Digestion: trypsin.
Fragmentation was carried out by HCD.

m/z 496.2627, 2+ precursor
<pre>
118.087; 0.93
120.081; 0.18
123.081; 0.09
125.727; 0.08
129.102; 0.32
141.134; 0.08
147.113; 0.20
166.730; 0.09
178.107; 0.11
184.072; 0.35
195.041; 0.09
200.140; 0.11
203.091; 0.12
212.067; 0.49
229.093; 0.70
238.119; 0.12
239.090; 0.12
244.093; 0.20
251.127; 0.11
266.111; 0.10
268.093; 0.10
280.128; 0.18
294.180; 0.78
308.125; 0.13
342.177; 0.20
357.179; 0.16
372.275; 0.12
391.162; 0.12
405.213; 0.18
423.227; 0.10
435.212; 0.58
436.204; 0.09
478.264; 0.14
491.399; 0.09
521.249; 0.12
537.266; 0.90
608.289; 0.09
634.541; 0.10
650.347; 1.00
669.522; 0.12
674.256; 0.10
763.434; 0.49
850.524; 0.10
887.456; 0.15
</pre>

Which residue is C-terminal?
Lysine (K)

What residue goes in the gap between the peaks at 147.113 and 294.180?
The observed gap, 147.067, agrees with the residue mass of phenylalanine (F), 147.068.

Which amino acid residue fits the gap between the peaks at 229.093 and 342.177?
Peak-to-peak difference 113.084; matches leucine or isoleucine (L/I), residue mass 113.084.

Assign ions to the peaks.
147.11: y1 +K
294.18: y2 +F
423.23: y3 +E
537.27: y4 +N
650.35: y5 +I
763.43: y6 +I
229.09: b2 +NN
342.18: b3 +I
129.10: y1-H2O
405.21: y3-H2O
212.07: b2-NH3
244.09: int(NE)
357.18: int(INE)
391.16: int(NEF)
120.08: immonium F

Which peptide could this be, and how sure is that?
NNIINEFK [firm]

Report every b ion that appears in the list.
b2 and b3.

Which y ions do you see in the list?
y1, y2, y3, y4, y5 and y6.

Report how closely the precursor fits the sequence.
Theoretical m/z = 496.2640, thus error = -2.6 ppm.